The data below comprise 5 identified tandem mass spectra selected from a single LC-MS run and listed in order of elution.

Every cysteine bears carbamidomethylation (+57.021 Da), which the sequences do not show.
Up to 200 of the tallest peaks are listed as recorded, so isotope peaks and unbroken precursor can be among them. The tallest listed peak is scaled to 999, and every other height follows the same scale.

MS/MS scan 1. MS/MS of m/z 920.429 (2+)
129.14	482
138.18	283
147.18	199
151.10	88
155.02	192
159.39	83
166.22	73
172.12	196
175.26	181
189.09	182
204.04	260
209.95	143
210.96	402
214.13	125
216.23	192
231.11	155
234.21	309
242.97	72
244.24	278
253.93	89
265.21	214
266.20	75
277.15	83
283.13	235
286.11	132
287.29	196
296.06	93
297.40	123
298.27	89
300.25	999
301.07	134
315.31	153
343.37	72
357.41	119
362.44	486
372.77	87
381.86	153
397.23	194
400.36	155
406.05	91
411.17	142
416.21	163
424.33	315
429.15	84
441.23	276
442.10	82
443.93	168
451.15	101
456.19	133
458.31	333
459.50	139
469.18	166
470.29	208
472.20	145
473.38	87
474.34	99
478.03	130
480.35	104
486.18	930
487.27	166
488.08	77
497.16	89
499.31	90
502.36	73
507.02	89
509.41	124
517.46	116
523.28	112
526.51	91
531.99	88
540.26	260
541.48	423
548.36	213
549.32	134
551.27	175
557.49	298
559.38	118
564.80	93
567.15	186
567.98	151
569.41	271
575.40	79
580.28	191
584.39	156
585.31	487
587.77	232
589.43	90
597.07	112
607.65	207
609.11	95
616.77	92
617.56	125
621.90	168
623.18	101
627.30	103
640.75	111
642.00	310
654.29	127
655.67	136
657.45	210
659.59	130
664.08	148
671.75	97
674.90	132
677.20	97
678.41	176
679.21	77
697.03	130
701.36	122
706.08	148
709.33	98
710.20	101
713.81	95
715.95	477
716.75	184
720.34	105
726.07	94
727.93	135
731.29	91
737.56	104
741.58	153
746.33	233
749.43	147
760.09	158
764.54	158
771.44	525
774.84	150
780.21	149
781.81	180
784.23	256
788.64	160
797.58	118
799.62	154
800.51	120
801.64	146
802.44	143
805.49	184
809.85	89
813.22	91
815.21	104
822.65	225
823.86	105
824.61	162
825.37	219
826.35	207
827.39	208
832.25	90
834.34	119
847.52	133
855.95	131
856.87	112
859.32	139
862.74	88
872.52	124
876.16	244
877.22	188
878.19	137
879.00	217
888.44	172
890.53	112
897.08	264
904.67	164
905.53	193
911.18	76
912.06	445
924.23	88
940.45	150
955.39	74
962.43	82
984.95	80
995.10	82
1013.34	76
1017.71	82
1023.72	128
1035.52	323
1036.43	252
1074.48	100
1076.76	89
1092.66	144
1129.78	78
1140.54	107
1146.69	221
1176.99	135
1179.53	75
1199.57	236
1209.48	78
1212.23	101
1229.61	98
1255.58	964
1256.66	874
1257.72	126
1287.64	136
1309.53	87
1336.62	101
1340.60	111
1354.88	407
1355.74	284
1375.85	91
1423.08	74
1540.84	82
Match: GNQWVGYDDQESVKSK
Reliability: 99%
Lower-ranked matches: none found
Chemical formula: C79H118N22O29
Observed mass: 1838.843 Da
What each peak is:
  300.25 b3
  1255.58 y11
  486.18 b4
  1256.66 y11 M+1
  585.31 b5
  362.44 y3
  129.14 y1-H2O
  1354.88 y12
  458.31 a4
  1035.52 y9
  234.21 y2
  1355.74 y12 M+1
  1036.43 y9 M+1
  283.13 b3-NH3
  548.36 y5
  147.18 y1
  172.12 b2
  155.02 b2-NH3
  805.49 y7 or b7
  487.27 b4 M+1
  469.18 b4-NH3
  1540.84 y13

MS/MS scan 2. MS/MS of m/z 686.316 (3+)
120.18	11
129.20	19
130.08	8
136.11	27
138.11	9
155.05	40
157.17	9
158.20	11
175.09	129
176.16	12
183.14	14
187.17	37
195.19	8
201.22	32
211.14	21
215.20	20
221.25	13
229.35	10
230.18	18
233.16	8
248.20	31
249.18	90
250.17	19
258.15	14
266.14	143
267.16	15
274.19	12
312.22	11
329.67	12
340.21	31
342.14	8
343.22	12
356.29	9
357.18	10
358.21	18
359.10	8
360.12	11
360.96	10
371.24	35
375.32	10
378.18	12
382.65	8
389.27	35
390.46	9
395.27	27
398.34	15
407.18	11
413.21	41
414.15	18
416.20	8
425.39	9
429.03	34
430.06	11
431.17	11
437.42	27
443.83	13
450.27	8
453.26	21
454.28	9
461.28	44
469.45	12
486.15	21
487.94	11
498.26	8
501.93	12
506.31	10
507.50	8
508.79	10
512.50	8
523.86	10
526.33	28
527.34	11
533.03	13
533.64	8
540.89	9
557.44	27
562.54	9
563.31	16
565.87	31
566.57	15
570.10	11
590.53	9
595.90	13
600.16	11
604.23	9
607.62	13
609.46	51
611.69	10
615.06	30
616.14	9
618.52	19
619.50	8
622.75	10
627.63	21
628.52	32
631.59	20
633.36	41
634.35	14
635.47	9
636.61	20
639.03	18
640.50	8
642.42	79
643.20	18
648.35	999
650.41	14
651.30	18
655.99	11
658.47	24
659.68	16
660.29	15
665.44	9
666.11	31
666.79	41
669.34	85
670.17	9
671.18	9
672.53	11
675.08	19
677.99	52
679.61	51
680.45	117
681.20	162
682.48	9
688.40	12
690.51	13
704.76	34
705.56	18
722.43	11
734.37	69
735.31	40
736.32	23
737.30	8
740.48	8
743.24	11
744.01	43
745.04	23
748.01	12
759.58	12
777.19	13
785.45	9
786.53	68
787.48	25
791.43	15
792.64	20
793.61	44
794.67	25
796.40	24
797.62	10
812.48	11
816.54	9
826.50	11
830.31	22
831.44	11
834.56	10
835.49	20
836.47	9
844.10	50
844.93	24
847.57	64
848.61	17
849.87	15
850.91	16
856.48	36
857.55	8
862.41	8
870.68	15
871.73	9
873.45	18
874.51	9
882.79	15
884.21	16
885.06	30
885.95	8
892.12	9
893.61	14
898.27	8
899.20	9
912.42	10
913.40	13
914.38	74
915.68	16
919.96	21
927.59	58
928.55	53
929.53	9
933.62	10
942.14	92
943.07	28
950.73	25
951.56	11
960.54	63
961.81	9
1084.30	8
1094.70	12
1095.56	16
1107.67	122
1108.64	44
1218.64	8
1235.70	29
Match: DVRDYFMPCPGRGHGHR
Reliability: 99%
Lower-ranked matches: none found
Chemical formula: C87H129N31O24S2
Observed mass: 2055.926 Da
What each peak is:
  648.35 y16(3+)
  175.09 y1
  680.45 prec-H2O(3+)
  942.14 b16(2+)
  786.53 y13(2+)
  927.59 b7
  844.10 y14(2+)
  187.17 a2
  371.24 b3
  565.87 y10(2+)
  437.42 y8(2+)
  136.11 Y immonium
  796.40 b6
  486.15 b4
  215.20 b2

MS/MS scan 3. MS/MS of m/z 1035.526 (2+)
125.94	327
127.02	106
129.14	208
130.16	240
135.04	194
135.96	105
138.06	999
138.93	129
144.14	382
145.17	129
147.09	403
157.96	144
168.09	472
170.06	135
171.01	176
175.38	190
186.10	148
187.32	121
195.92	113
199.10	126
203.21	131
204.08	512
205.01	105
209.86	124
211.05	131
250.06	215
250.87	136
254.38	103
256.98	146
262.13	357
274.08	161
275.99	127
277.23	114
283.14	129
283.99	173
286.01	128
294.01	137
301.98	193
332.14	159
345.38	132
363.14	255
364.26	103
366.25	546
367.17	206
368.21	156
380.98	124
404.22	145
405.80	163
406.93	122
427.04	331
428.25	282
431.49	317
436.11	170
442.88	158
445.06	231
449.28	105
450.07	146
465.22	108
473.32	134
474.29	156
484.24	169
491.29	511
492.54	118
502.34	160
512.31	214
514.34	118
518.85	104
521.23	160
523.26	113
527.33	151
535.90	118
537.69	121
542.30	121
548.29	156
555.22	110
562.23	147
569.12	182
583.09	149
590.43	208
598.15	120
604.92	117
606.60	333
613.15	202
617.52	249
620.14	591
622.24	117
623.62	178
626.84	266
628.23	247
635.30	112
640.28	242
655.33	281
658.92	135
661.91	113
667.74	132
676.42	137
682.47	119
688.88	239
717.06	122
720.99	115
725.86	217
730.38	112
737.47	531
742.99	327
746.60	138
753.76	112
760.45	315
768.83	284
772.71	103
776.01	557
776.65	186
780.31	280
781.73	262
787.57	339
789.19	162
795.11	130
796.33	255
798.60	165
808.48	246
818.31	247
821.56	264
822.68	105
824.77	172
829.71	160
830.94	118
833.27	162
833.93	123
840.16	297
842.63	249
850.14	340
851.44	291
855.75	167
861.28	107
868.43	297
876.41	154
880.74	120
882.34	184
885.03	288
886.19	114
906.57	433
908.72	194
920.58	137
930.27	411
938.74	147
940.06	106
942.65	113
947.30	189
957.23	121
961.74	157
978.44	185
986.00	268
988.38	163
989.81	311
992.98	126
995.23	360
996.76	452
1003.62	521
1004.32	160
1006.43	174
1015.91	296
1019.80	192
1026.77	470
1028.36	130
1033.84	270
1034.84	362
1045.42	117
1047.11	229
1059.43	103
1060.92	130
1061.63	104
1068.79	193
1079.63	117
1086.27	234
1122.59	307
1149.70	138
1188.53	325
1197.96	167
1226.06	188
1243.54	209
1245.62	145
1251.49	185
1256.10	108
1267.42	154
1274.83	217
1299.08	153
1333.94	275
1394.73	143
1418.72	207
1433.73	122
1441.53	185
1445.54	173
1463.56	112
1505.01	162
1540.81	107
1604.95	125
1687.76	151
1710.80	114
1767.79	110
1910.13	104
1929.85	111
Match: TTVM[+15.9949]VKNEDSLVFVQTDK
Reliability: 90%
Lower-ranked matches: none found
Chemical formula: C89H148N22O32S
Observed mass: 2069.037 Da
What each peak is:
  737.47 y6
  491.29 y4
  1026.77 prec-H2O(2+)
  147.09 y1
  262.13 y2
  363.14 y3
  130.16 y1-NH3
  129.14 y1-H2O
  590.43 y5
  548.29 b5
  474.29 y4-NH3
  1394.73 y12
  676.42 b6
  473.32 y4-H2O
  203.21 b2
  449.28 b4

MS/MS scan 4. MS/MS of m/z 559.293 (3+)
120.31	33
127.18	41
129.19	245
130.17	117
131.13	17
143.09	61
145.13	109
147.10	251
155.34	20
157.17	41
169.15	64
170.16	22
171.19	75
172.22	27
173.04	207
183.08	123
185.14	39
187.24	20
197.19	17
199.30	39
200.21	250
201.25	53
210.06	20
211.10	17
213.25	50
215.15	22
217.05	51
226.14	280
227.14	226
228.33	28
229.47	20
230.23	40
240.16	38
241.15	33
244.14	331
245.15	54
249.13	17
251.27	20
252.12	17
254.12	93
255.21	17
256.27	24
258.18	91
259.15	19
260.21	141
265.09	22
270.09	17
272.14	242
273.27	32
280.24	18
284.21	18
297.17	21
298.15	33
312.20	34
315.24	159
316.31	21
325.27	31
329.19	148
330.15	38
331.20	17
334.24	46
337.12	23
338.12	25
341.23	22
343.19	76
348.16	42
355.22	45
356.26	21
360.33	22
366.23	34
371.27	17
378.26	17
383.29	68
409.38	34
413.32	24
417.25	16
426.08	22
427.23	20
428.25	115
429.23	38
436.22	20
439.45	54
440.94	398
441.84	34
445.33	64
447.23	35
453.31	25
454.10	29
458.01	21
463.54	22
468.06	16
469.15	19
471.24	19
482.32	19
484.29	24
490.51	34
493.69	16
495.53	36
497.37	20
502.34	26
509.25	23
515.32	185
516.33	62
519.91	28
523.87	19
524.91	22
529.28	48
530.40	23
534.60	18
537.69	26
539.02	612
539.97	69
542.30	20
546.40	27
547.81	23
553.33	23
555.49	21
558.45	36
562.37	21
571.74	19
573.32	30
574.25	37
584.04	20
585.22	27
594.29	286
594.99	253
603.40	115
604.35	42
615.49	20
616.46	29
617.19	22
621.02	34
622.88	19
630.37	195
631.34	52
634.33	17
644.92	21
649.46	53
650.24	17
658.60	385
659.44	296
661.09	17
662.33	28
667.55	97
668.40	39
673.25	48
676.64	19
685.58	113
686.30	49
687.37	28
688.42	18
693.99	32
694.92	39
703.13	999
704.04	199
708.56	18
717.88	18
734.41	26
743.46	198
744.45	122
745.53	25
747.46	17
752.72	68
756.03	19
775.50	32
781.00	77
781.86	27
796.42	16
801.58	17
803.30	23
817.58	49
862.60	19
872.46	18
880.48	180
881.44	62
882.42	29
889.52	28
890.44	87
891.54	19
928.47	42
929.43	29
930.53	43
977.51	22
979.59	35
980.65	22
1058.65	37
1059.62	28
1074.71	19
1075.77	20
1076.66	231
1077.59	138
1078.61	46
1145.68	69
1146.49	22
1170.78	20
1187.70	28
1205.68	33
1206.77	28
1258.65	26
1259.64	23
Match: EASNSQNSQAKIITGK
Reliability: 90%
Lower-ranked matches: none found
Chemical formula: C68H118N22O27
Observed mass: 1674.857 Da
What each peak is:
  594.29 y11(2+)
  147.10 y1
  129.19 y1-H2O
  173.04 a2
  260.21 a3
  183.08 b2-H2O
  1187.70 y11
  1258.65 b12
  1259.64 b12 M+1
  617.19 b6

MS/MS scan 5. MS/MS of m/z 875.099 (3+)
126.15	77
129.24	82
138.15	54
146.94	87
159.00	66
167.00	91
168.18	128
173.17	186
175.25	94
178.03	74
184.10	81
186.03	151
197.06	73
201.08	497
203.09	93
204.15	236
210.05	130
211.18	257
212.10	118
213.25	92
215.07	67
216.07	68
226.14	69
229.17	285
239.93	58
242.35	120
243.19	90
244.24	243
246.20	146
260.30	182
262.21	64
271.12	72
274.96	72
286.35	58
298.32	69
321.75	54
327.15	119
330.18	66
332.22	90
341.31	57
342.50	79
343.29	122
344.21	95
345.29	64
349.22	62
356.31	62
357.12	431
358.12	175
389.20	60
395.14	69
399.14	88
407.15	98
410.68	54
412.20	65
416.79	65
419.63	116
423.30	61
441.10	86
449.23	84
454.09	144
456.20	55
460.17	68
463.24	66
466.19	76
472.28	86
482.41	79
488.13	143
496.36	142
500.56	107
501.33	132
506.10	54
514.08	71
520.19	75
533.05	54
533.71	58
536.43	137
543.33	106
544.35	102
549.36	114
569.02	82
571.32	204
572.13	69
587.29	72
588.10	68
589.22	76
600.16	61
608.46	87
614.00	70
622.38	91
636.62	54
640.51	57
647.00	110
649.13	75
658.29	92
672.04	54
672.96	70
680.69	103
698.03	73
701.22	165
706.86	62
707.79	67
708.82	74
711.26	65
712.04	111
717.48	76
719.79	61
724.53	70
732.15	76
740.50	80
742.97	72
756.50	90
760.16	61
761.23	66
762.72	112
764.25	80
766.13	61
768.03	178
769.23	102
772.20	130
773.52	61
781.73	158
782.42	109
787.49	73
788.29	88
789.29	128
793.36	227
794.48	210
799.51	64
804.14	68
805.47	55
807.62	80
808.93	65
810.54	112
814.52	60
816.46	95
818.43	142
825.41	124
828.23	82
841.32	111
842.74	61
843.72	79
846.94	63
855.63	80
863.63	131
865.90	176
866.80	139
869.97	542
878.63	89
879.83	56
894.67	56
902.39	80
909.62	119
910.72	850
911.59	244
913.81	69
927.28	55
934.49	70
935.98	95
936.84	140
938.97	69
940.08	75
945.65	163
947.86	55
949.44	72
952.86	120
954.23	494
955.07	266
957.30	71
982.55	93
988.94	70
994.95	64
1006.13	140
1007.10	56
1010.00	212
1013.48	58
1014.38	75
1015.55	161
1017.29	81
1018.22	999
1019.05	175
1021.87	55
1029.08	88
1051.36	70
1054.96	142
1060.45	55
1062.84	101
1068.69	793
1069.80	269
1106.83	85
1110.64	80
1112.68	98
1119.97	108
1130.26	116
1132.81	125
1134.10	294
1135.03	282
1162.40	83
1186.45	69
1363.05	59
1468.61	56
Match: DIQMTQTPSSLSASLGDRVTISCR
Reliability: 90%
Lower-ranked matches: none found
Chemical formula: C106H183N33O40S2
Observed mass: 2622.275 Da
What each peak is:
  1018.22 y19(2+)
  1068.69 y20(2+)
  201.08 a2
  954.23 y18(2+)
  357.12 b3
  1134.10 y21(2+)
  229.17 b2
  571.32 b5-H2O
  768.03 y14(2+)
  488.13 b4
  818.43 b7
  175.25 y1
  589.22 b5
  572.13 b5-H2O M+1

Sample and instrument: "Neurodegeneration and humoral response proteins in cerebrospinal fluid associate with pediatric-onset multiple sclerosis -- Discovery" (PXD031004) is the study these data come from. The material is from Homo sapiens. Recorded for this sample: material: cerebrospinal fluid; time: first demyelinating attack. Enzyme: trypsin. The experiment used Orbitrap Fusion as its mass spectrometer. Fragments were measured at unit resolution, so match them within 0.5 m/z.